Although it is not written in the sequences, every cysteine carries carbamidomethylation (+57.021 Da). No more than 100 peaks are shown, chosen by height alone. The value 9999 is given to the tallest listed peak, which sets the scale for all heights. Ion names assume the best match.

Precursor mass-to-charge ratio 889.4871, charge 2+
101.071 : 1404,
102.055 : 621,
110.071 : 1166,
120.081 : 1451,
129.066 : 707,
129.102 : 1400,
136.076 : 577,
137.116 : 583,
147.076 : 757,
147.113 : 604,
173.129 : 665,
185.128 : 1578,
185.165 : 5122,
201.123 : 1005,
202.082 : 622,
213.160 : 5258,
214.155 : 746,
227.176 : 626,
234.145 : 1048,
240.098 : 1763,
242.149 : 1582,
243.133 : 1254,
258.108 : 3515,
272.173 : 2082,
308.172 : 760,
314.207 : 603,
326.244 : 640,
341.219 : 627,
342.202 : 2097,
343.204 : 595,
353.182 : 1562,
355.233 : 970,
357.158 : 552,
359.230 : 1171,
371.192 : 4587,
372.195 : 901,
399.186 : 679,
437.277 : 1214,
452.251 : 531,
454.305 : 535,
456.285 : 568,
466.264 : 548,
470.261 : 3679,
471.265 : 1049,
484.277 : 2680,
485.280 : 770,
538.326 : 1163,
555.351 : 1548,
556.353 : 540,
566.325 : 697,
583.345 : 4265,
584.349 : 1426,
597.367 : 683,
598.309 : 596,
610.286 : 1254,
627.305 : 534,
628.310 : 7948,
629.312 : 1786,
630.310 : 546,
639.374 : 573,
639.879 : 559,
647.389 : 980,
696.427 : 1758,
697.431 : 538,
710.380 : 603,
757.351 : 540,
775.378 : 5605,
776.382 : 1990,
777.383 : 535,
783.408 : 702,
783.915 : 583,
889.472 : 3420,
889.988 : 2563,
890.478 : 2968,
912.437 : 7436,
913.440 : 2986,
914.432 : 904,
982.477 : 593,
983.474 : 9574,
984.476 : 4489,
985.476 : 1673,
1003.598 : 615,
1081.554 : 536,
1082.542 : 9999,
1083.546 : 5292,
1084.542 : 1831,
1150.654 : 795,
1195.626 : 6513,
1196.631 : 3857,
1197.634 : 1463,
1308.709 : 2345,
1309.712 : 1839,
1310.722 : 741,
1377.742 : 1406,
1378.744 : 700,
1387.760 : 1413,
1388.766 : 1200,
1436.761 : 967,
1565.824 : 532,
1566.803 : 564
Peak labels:
  185.128 y1 +R[Label:13C(6)15N(4)]
  628.310 y5
  775.378 y6 +F
  912.437 y7 +H
  983.474 y8 +A
  1082.542 y9 +V
  1195.626 y10 +I
  1308.709 y11 +L
  1436.761 y12 +Q
  1565.824 y13 +E
  783.408 y13^2+
  213.160 b2 +VL
  342.202 b3 +E
  470.261 b4 +Q
  583.345 b5 +L
  696.427 b6 +I
  1003.598 b9 +VAH
  1150.654 b10 +F
  710.380 y12-NH3^2+
  452.251 b4-H2O
  185.165 a2
  314.207 a3
  555.351 a5
  214.155 int QL-CO
  227.176 int LI
  240.098 int EQ-H2O
  242.149 int QL
  243.133 int LE
  258.108 int EQ
  308.172 int VAH
  326.244 int LIV
  353.182 int LEQ-H2O
  355.233 int QLI
  357.158 int PMQ
  371.192 int LEQ
  454.305 int QLIV
  484.277 int LEQL
  101.071 Q immonium
  102.055 E immonium
  110.071 H immonium
  120.081 F immonium
  343.204 b3 iso1
  372.195 int LEQ iso1
  471.265 b4 iso1
  485.280 int LEQL iso1
  556.353 a5 iso1
  584.349 b5 iso1
  629.312 y5 iso1
  630.310 y5 iso2
  697.431 b6 iso1
  776.382 y6 iso1
  777.383 y6 iso2
  783.915 y13^2+ iso1
  913.440 y7 iso1
  984.476 y8 iso1
  985.476 y8 iso2
  1083.546 y9 iso1
  1084.542 y9 iso2
  1196.631 y10 iso1
  1197.634 y10 iso2
  1309.712 y11 iso1
  1310.722 y11 iso2
Peptide call: VLEQLIVAHFPMQSR[Label:13C(6)15N(4)] [0.99]
PTMs: a heavy SILAC label on R15; Elemental formula: C74[13C]6H130N18[15N]4O21S; Monoisotopic mass: 1776.9584 Da; Mass error: +0.7 ppm; Bond coverage: 10 of 14; Protein's organism: Homo sapiens

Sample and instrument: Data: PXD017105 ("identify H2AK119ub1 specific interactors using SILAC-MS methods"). Sample source (organism): Homo sapiens. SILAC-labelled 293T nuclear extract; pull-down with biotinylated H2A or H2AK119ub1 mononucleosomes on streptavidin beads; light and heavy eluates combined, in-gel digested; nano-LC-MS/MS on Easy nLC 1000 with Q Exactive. The sample: strain: HEK293T; material: nuclear extract pull-down; extract: mononucleosome pull-down, in-gel digest; bait: H2AK119ub1 mononucleosome and unmodified H2A mononucleosome mixed. Digestion protease: trypsin. Recorded with HCD fragmentation (instrument: Q Exactive).